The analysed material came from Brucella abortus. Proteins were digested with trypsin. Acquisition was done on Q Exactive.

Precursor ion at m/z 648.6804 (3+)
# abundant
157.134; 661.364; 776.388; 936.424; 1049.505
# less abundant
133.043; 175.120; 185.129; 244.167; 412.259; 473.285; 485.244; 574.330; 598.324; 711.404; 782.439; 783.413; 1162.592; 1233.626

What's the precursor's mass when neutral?
Multiplying (m/z − 1.00728) by 3 gives a neutral mass of 1943.019 Da.

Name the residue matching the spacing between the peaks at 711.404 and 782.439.
The separation is 71.035, consistent with alanine (A) at residue mass 71.037.

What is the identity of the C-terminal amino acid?
The residue is arginine (R).

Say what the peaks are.
C(cam) immonium 133.043, a2 157.134, y1 175.120, b2 185.129, y4 473.285, y5 574.330, b7 598.324, y6 661.364, b8 711.404, y7 776.388, b9 782.439, y8 936.424, y9 1049.505, y10 1162.592, y11 1233.626

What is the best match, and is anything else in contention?
1. AIGEAGVLALIC[+57.0215]DSTNALR (99%)

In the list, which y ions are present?
y1, y4, y5, y6, y7, y8, y9, y10 and y11.

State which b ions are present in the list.
b2, b7, b8 and b9.

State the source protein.
Metallo-beta-lactamase family protein (BruAb1_0831, Q57DT6), residues 188 to 206.

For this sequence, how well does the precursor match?
+2.4 ppm, based on a calculated m/z of 648.6788.